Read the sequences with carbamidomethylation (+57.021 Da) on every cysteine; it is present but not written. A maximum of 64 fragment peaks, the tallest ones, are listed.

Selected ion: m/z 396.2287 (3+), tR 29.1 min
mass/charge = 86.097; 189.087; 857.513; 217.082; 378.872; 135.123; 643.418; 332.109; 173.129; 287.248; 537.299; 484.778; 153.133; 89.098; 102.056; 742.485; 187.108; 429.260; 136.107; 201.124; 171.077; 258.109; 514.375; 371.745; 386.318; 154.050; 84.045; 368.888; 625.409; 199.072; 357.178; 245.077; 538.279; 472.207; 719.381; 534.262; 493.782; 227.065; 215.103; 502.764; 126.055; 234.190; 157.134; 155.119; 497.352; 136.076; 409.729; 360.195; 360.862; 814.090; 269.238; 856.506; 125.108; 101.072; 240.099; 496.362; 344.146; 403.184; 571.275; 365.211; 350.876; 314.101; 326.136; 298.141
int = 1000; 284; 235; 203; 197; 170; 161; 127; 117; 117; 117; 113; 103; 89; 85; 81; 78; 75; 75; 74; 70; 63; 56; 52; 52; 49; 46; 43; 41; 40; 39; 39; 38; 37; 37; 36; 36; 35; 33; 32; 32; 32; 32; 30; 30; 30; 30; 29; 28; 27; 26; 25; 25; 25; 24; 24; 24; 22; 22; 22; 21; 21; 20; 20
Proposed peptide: LSEDVEQVK(+6.02)K(+6.02)
Conf.: 0.99
PTMs: a heavy SILAC label on K9 and a heavy SILAC label on K10
Molecular formula: C38[13C]12H87N13O19
Calculated monoisotopic mass: 1185.6644 Da
Explained intensity: 80%
Cleavages seen: 9 of 9
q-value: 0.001
Observed mass: 1185.664 Da
Peak assignments: 84.045 Imm-E-H2O, 86.097 Imm-L/I, 101.072 Imm-Q, 102.056 Imm-E, 135.123 y1-H2O, 136.107 y1-NH3, 153.133 y1, 173.129 a2, 187.108 internal DV-CO, 189.087 internal SE-CO, 199.072 internal SE-H2O, 201.124 b2, 215.103 internal DV, 217.082 internal SE, 227.065 internal ED-H2O, 234.190 internal VK(+6.02), 240.099 internal EQ-H2O, 245.077 internal ED, 258.109 internal EQ, 269.238 y2-H2O, 287.248 y2, 314.101 internal SED-H2O, 326.136 internal EDV-H2O, 332.109 internal SED, 344.146 internal EDV, 357.178 internal VEQ, 371.745 y6²⁺, 386.318 y3, 429.260 y7²⁺, 472.207 internal DVEQ, 484.778 y8-H2O²⁺, 493.782 y8²⁺, 496.362 y4-H2O, 497.352 y4-NH3, 514.375 y4, 537.299 y9²⁺, 625.409 y5-H2O, 643.418 y5, 742.485 y6, 857.513 y7

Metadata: This one is from Mus musculus. Recorded for this sample: medium: heavy lysine (13C6-lysine) diet. Proteins were subjected to digestion with trypsin. Instrument and fragmentation method: Q Exactive, HCD.